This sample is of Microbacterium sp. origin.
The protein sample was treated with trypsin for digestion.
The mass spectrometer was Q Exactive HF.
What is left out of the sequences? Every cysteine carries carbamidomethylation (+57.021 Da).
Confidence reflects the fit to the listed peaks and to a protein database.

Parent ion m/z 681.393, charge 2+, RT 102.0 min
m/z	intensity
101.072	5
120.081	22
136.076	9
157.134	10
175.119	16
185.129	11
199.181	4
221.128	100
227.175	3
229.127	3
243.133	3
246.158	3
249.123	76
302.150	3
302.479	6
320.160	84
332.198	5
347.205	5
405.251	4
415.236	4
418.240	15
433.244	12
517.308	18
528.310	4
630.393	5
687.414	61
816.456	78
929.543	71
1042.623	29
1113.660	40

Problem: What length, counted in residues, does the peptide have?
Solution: Residue count: 13.

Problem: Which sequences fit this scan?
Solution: TFALLEGLVATAR (secure)

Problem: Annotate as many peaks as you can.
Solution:
mz,ion
221.13,a2
320.16,b3
816.46,y8
249.12,b2
929.54,y9
687.41,y7
1113.66,y11
1042.62,y10
120.08,Imm-F
517.31,y5
175.12,y1
418.24,y4
433.24,b4
185.13,internal AL
157.13,internal AL-CO
347.21,y3
630.39,y6
332.20,internal FAL
415.24,b4-H2O
405.25,a4
199.18,internal LL-CO
243.13,internal LE
227.18,internal LL
229.13,y2-NH3
246.16,y2
302.15,b3-H2O

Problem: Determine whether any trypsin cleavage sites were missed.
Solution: No missed sites.

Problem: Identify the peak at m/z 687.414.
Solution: At m/z 687.414: y7, corresponding to the last 7 residues (GLVATAR), charge 1+.

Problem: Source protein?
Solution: SGNH/GDSL hydrolase family protein (NMQ05_00750, A0ACD4B6I9, Microbacterium maritypicum), residues 230 to 242 (not unique: other genes encoding it, 2).

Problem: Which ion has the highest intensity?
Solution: The peak at m/z 221.128 belongs to a2, i.e. the first 2 residues (TF), charge 1+, minus CO.